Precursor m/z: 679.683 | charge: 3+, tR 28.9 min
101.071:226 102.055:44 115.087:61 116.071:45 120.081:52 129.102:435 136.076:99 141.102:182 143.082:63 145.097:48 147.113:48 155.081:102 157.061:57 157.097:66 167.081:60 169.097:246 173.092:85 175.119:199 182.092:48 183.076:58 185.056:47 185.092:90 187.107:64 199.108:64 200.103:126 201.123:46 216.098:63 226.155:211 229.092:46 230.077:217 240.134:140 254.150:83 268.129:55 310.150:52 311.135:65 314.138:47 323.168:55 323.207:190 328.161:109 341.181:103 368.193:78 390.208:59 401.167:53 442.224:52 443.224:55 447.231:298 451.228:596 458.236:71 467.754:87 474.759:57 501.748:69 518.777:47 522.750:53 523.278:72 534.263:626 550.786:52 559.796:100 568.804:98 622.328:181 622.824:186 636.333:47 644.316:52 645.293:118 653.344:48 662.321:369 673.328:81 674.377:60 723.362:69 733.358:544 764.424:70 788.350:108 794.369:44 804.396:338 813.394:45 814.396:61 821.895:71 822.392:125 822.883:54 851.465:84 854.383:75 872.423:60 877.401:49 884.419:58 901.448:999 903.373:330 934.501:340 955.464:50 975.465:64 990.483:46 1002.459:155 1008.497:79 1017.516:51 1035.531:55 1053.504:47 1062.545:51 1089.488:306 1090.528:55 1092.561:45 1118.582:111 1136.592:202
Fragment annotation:
101.071 immonium Q
115.087 internal AA-CO
141.102 internal PA-CO
143.082 internal AA
157.097 internal SP-CO
167.081 internal SP-H2O
169.097 internal PA
175.119 y1
185.092 internal SP
199.108 internal PT
200.103 internal AQ
216.098 internal QS
226.155 b2
240.134 internal PAA
323.207 b3
341.181 internal TPAA
368.193 internal PAAQ
390.208 y4
401.167 internal PTDS
442.224 y10-H2O++
447.231 y5
451.228 y10++
474.759 b9++
501.748 y11++
534.263 y6
559.796 b11-H2O++
568.804 b11++
636.333 internal PPKPTD
644.316 y7-H2O
645.293 y7-NH3
662.321 y7
733.358 y8
764.424 b7
804.396 y9
851.465 b8
884.419 y10-NH3
901.448 y10
1118.582 b11-H2O
1136.592 b11
Putative IDs:
1. KPPKPTDSPSTPAAQSGGTGR	secure
Calculated mass: 2036.0287 Da; Matched intensity: 57%; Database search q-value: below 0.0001; Taxon: Drosophila melanogaster; Observed mass: 2036.027 Da

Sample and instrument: The sample comes from Drosophila melanogaster. Proteins were proteolysed with trypsin. Peptides were fragmented with HCD and the spectra were recorded on Q Exactive.